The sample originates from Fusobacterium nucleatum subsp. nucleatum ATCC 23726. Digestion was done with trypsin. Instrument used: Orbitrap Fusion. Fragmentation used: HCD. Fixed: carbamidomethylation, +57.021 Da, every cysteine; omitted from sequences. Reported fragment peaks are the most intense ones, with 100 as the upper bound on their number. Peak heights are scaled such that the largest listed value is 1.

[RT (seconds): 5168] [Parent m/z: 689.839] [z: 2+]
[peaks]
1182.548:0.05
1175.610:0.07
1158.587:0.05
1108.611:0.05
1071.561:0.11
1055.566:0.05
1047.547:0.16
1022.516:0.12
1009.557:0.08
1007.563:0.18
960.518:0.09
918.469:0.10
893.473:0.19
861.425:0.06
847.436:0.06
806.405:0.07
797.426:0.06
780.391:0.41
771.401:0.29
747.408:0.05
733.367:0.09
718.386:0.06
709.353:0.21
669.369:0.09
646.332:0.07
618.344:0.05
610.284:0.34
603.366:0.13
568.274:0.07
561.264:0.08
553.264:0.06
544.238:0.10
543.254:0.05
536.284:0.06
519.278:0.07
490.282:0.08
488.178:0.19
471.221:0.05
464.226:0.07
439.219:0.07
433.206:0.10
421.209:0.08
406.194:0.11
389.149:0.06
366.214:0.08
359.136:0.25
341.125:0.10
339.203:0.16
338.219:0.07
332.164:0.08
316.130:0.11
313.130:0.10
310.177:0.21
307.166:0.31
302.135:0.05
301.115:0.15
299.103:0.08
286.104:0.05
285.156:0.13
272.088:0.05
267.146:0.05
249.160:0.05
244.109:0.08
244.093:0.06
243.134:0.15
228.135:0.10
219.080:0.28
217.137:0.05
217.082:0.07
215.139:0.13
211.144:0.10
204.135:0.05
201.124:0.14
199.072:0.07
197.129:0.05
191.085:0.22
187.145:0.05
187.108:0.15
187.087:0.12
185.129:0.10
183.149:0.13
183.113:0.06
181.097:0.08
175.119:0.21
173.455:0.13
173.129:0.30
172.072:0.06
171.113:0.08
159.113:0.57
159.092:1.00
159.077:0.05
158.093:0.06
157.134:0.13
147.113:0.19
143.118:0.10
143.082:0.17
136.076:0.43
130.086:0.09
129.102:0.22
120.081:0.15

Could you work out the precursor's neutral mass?
Result 1377.663 Da; calc: (m/z − 1.00728) × 2.

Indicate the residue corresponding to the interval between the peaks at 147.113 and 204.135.
The gap equals 57.022 and corresponds to glycine (G), which has a residue mass of 57.021.

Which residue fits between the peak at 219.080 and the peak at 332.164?
The spacing comes out at 113.084. That corresponds to leucine or isoleucine (L/I), residue mass 113.084.

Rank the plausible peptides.
SMIEFPIQNDGK
P(correct): 0.99

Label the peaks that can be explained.
immonium F at 120.081, y1-H2O at 129.102, y1-NH3 at 130.086, y1 at 147.113, y2-NH3 at 187.108, a2 at 191.085, y2 at 204.135, b2 at 219.080, y3-NH3 at 302.135, b3 at 332.164, y4 at 433.206, y5-H2O at 543.254, y5-NH3 at 544.238, y5 at 561.264, y7 at 771.401, y8 at 918.469
Another precursor seems to contribute: NGWEIAVGNEYK/2 at m/z 690.34, with b2 at 172.072, y2 at 310.177, y3 at 439.219, y4 at 553.264, y5 at 610.284, y6 at 709.353, y7 at 780.391, y8 at 893.473, y9 at 1022.516